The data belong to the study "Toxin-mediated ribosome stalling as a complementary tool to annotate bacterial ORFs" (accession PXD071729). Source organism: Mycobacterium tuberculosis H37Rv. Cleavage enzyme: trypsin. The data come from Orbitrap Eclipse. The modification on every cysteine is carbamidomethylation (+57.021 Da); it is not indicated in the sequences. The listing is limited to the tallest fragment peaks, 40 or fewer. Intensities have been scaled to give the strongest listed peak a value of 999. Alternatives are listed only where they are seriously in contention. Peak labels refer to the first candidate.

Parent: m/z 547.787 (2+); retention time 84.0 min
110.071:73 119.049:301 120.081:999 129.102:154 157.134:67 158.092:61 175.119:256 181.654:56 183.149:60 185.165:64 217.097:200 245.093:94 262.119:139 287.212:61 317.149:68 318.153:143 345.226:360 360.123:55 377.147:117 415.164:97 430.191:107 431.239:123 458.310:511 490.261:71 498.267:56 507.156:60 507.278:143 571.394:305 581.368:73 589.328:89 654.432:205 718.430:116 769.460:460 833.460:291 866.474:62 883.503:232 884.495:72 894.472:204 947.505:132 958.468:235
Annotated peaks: y1 = 175.119, y3 = 345.226, y4 = 458.310, y5 = 571.394, y6 = 718.430, y7 = 833.460, y8 = 947.505, b2 = 262.119, b3 = 377.147, y1-NH3 = 158.092, y6-CH4SO = 654.432, y7-CH4SO = 769.460, y8-CH4SO = 883.503, b2-NH3 = 245.093, b3-NH3 = 360.123, b4-NH3 = 507.156, immonium F = 120.081
Peptide: FNDM(+15.99)ILGLR
Chance of being right: 0.99
Modified residues: oxidation on M4 | Chemical formula: C48H79N13O14S | Bonds covered: 7 of 8 | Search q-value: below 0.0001 | From protein: Possible flavoprotein (Rv2251, L0TBR2) | Position in protein: 169-177 | Species: Mycobacterium tuberculosis | Precursor neutral mass: 1093.559 Da